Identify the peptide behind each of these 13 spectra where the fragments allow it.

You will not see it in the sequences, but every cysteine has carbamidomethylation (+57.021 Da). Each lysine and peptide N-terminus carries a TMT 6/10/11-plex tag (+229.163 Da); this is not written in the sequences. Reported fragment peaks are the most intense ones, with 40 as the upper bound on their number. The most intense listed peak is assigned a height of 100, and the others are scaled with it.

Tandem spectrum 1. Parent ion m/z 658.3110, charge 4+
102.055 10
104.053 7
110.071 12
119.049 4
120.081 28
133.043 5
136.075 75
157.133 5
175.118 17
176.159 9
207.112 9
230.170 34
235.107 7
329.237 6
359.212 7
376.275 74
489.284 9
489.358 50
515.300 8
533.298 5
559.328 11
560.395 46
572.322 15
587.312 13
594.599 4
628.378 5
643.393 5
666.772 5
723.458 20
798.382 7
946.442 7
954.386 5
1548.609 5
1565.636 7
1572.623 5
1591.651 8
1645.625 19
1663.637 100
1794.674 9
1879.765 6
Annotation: y1 = 376.28 | y2 = 489.36 | y3 = 560.40 | y4 = 723.46 | b1 = 329.24 | b3 = 515.30 | b4 = 572.32 | b12 = 1548.61 | b13 = 1663.64 | b14 = 1794.67 | y7-NH3++ = 533.30 | b13-H2O = 1645.63 | internal FS-CO = 207.11 | internal FS = 235.11 | E immonium = 102.06 | M immonium = 104.05 | F immonium = 120.08 | C(cam) immonium = 133.04 | Y immonium = 136.08 | tag ion = 230.17
Candidates, best first:
* VGEGVCDFSNESDMLYALK with a calcium ion in place of two protons (+37.947 Da) (unlocalised), probable

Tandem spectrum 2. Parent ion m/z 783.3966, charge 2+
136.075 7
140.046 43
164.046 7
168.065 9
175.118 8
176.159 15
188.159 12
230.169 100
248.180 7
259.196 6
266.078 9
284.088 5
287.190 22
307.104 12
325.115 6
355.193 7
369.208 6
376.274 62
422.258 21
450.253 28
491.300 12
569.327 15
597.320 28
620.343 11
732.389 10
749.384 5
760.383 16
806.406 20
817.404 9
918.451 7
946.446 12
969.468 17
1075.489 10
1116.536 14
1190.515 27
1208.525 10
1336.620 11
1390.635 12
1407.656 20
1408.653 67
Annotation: y1 = 376.27 | y2 = 491.30 | y3 = 620.34 | y4 = 749.38 | y5 = 806.41 | y6 = 969.47 | y7 = 1116.54 | b1 = 287.19 | b2 = 450.25 | b3 = 597.32 | b4 = 760.38 | b5 = 817.40 | b6 = 946.45 | b7 = 1075.49 | b8 = 1190.52 | a1 = 259.20 | a2 = 422.26 | a3 = 569.33 | a4 = 732.39 | a6 = 918.45 | Y immonium = 136.08 | tag ion = 230.17
Candidates, best first:
* GYFYGEEDK, confident
Elemental formula: C67[13C]8H106N12[15N]2O22
Theoretical neutral mass: 1564.7815 Da
Precursor mass error: -1.8 ppm

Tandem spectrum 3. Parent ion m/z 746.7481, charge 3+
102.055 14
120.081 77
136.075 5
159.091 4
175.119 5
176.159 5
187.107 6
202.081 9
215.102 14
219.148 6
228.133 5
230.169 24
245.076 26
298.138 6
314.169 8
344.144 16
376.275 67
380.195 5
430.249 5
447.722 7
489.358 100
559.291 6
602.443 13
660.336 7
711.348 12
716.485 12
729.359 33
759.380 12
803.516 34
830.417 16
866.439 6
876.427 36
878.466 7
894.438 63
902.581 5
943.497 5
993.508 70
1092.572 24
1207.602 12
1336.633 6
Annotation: y1 = 376.28 | y2 = 489.36 | y3 = 602.44 | y4 = 716.49 | y5 = 803.52 | y6 = 902.58 | b2 = 430.25 | b3 = 559.29 | b4 = 660.34 | b6 = 894.44 | b7 = 993.51 | b8 = 1092.57 | b9 = 1207.60 | b10 = 1336.63 | b5-H2O = 729.36 | b6-H2O = 876.43 | a6 = 866.44 | internal VS = 187.11 | internal SN = 202.08 | internal VD = 215.10 | internal NI = 228.13 | internal DE = 245.08 | internal VVD = 314.17 | internal VDE = 344.14 | E immonium = 102.06 | F immonium = 120.08 | tag ion = 230.17
Candidates, best first:
* AEETSFVVDEVSNIIK, confident
Elemental formula: C94[13C]8H166N20[15N]2O33
Theoretical neutral mass: 2237.2197 Da
Precursor mass error: +1.2 ppm

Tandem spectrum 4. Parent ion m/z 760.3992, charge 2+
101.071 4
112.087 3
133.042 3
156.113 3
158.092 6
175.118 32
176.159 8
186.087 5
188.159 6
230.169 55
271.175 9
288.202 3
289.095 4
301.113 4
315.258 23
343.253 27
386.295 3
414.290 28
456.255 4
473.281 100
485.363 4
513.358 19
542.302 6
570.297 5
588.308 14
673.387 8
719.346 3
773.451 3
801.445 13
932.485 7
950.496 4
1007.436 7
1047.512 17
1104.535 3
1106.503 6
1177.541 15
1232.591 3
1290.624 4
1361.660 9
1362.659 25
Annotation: y1 = 175.12 | y2 = 288.20 | y4 = 473.28 | y5 = 588.31 | y6 = 719.35 | y8 = 1007.44 | y9 = 1106.50 | y10 = 1177.54 | b1 = 343.25 | b2 = 414.29 | b3 = 513.36 | b4 = 673.39 | b5 = 801.45 | b6 = 932.49 | b7 = 1047.51 | b8 = 1104.54 | b9 = 1232.59 | y1-NH3 = 158.09 | y2-NH3 = 271.18 | y4-NH3 = 456.26 | a1 = 315.26 | a2 = 386.30 | a3 = 485.36 | a5 = 773.45 | internal GQ = 186.09 | internal CQ = 289.10 | internal N(deam)GQ = 301.11 | Q immonium = 101.07 | R-NH3 immonium = 112.09 | C(cam) immonium = 133.04 | tag ion = 230.17
Candidates, best first:
* IAVCQMN(deam)GQLR, confident
Elemental formula: C60[13C]4H111N18[15N]O19S2
Theoretical neutral mass: 1518.7850 Da
Precursor mass error: -0.7 ppm

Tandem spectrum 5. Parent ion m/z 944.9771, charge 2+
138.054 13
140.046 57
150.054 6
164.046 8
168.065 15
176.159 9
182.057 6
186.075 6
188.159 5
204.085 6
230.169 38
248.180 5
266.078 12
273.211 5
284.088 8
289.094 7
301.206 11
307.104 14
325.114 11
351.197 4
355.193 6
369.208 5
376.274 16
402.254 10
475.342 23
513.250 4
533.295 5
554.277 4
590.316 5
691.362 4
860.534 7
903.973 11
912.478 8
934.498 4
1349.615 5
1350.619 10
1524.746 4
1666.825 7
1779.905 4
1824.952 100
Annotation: y1 = 376.27 | y2 = 475.34 | b1 = 301.21 | b2 = 402.25 | b3 = 533.30 | b4 = 590.32 | b5 = 691.36 | y7-CH4SO = 934.50 | b13-CH4SO = 1349.62 | a1 = 273.21 | prec-CH4SO++ = 912.48 | tag ion = 230.17 | b13-CH4SO 13C = 1350.62
Candidates, best first:
* ATMGTAGASSM(ox)SDVK at M+1, probable
Elemental formula: C71[13C]8H136N18[15N]2O28S2
Theoretical neutral mass: 1886.9483 Da

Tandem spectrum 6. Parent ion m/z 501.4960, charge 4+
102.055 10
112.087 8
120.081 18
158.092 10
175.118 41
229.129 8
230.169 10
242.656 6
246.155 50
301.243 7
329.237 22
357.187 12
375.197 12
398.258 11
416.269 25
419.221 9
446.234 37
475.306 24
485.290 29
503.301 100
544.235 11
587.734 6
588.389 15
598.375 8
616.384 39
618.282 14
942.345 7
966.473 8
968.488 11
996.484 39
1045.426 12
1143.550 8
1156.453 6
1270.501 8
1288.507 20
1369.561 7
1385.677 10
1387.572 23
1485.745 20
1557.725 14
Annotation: y1 = 175.12 | y2 = 246.16 | y3 = 375.20 | y4 = 446.23 | y6 = 618.28 | y10++ = 587.73 | y11 = 1288.51 | y12 = 1387.57 | b1 = 329.24 | b2 = 416.27 | b3 = 503.30 | b4 = 616.38 | b7 = 996.48 | b8 = 1143.55 | b10 = 1385.68 | b12 = 1557.73 | y1-NH3 = 158.09 | y2-NH3 = 229.13 | y3-H2O = 357.19 | y5-NH3 = 544.24 | y10-H2O = 1156.45 | y11-H2O = 1270.50 | y12-H2O = 1369.56 | b2-H2O = 398.26 | b3-H2O = 485.29 | b4-H2O = 598.38 | a1 = 301.24 | a3 = 475.31 | a4 = 588.39 | a7 = 968.49 | E immonium = 102.06 | R-NH3 immonium = 112.09 | F immonium = 120.08 | tag ion = 230.17
Candidates, best first:
* VSSIVNEFIEGDAEAR plus a calcium ion in place of two protons (+37.947 Da), site not determined, probable

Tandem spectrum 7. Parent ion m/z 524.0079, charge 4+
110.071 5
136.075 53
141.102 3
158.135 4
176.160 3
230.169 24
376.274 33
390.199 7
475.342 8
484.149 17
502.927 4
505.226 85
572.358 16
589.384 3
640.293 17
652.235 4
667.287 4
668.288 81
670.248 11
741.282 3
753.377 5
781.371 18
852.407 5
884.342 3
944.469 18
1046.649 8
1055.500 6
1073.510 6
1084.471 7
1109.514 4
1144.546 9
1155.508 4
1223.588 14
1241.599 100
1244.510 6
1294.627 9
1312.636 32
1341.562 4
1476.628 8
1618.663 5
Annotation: y1 = 376.27 | y2 = 475.34 | y3 = 589.38 | y7 = 1073.51 | y8 = 1144.55 | y9 = 1241.60 | y10 = 1312.64 | b1 = 390.20 | b2 = 505.23 | b3 = 668.29 | b4 = 781.37 | b5 = 852.41 | b9 = 1244.51 | b10 = 1341.56 | b12 = 1618.66 | y3-NH3 = 572.36 | y7-H2O = 1055.50 | y9-H2O = 1223.59 | y10-H2O = 1294.63 | a3 = 640.29 | a4 = 753.38 | Y immonium = 136.08 | tag ion = 230.17
Candidates, best first:
* CDYIAPAEGPYNVK plus a calcium ion in place of two protons (+37.947 Da), site not determined, probable

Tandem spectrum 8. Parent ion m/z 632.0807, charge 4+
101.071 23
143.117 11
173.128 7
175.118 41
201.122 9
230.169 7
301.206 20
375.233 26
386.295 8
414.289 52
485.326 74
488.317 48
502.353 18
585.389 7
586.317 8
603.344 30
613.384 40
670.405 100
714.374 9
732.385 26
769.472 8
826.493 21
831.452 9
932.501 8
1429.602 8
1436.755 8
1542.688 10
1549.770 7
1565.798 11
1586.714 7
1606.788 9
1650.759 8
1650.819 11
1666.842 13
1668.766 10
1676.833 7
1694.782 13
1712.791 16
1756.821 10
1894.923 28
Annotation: y1 = 175.12 | y3 = 375.23 | y4 = 488.32 | y5 = 603.34 | y6 = 732.39 | y7 = 831.45 | y8 = 932.50 | y14 = 1586.71 | y16 = 1756.82 | b1 = 301.21 | b2 = 414.29 | b3 = 485.33 | b4 = 613.38 | b5 = 670.41 | b6 = 769.47 | b7 = 826.49 | y5-NH3 = 586.32 | y6-H2O = 714.37 | y18-H2O = 1894.92 | b15-H2O = 1676.83 | a2 = 386.30 | a4 = 585.39 | internal IS-CO = 173.13 | internal IS = 201.12 | Q immonium = 101.07 | tag ion = 230.17
Candidates, best first:
* AIAQGVGIISEGTETVEDISLR plus a potassium ion in place of a proton (+37.956 Da), site not determined, probable

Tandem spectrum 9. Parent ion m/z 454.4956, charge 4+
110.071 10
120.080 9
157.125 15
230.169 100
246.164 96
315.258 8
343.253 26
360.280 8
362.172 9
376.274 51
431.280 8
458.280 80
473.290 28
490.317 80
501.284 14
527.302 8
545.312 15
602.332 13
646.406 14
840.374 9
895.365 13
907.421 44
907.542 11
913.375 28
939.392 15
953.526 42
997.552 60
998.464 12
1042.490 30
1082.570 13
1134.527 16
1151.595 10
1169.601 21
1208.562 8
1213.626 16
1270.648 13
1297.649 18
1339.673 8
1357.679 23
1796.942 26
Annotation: y1 = 376.27 | y2 = 490.32 | y4 = 646.41 | y9 = 1213.63 | y10 = 1270.65 | y11 = 1357.68 | b1 = 343.25 | b2 = 458.28 | b3 = 545.31 | b4 = 602.33 | y2-NH3 = 473.29 | y11-H2O = 1339.67 | b3-H2O = 527.30 | b7-H2O = 939.39 | b10-H2O = 1208.56 | a1 = 315.26 | tag ion = 230.17
Candidates, best first:
* IDSGSETIVGVNK, carrying a calcium ion in place of two protons (+37.947 Da) at an undetermined site, probable

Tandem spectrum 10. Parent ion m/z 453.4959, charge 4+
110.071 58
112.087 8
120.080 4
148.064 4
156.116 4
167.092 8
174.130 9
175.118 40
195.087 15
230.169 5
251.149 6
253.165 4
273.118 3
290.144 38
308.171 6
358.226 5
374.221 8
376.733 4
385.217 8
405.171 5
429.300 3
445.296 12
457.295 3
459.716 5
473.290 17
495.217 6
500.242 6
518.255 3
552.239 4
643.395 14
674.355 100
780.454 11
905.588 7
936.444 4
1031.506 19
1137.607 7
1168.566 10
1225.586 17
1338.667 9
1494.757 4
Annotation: -
Candidates, best first: not identified

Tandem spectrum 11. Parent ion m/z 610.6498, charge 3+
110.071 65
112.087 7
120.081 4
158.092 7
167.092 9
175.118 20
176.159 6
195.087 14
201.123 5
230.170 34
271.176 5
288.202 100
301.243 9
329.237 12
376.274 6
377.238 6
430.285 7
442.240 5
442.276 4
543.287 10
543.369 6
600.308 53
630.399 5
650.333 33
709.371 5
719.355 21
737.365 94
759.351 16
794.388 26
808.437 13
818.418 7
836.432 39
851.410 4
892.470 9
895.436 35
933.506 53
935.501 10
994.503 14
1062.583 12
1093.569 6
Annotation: y1 = 175.12 | y4 = 442.24 | y5 = 543.29 | y6 = 600.31 | y8 = 794.39 | y9 = 895.44 | y10 = 994.50 | b1 = 377.24 | b4 = 650.33 | b5 = 737.37 | b6 = 836.43 | b7 = 935.50 | b9 = 1093.57 | y1-NH3 = 158.09 | b5-H2O = 719.36 | b6-H2O = 818.42 | a5 = 709.37 | a6 = 808.44 | internal GH-CO = 167.09 | internal GH = 195.09 | internal VT = 201.12 | H immonium = 110.07 | R-NH3 immonium = 112.09 | F immonium = 120.08 | tag ion = 230.17
Candidates, best first:
* FTGDSVVTGHGTIN(-nh3)GR, likely

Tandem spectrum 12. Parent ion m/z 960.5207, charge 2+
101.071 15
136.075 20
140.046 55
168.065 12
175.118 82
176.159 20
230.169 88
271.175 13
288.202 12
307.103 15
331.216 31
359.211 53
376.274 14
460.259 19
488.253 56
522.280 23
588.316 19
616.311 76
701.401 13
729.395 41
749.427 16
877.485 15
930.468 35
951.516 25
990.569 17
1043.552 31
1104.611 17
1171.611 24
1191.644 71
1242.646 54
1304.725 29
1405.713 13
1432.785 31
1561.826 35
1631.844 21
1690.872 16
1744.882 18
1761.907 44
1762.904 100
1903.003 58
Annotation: y1 = 175.12 | y2 = 288.20 | y6 = 749.43 | y7 = 877.49 | y8 = 990.57 | y9 = 1104.61 | y10 = 1191.64 | y11 = 1304.73 | y12 = 1432.79 | y13 = 1561.83 | b1 = 359.21 | b2 = 488.25 | b3 = 616.31 | b4 = 729.40 | b6 = 930.47 | b7 = 1043.55 | b8 = 1171.61 | b9 = 1242.65 | b10 = 1405.71 | y2-NH3 = 271.18 | a1 = 331.22 | a2 = 460.26 | a3 = 588.32 | a4 = 701.40 | prec-H2O++ = 951.52 | Q immonium = 101.07 | Y immonium = 136.08 | tag ion = 230.17
Candidates, best first:
* EEQISNLQAYQVLR, confident
Elemental formula: C81[13C]4H139N22[15N]O27
Theoretical neutral mass: 1919.0315 Da
Precursor mass error: -2.4 ppm

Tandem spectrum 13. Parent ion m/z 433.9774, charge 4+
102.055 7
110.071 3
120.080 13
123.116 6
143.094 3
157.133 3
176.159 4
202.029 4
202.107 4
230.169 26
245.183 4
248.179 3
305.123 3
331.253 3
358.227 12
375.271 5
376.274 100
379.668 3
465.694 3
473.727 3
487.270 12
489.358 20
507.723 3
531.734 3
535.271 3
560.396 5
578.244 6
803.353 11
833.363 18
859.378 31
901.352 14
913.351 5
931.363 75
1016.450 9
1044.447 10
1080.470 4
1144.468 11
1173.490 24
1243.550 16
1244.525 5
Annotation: y1 = 376.27 | y2 = 489.36 | y2++ = 245.18 | y3 = 560.40 | b1 = 358.23 | b2 = 487.27 | b6 = 931.36 | b7 = 1044.45 | b8 = 1173.49 | b9 = 1244.53 | b6-H2O = 913.35 | E immonium = 102.06 | F immonium = 120.08 | tag ion = 230.17
Candidates, best first:
* QEFGSDLEALK and a potassium ion in place of a proton (+37.956 Da), position not fixed by the fragments, probable

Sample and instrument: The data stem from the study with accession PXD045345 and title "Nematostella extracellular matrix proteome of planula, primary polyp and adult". Taxonomy: Nematostella vectensis. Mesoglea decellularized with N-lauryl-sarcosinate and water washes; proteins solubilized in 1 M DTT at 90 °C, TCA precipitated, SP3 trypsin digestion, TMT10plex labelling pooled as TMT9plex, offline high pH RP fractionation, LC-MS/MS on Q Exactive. Proteins were cut into peptides with trypsin. Note that the instrument was Q Exactive.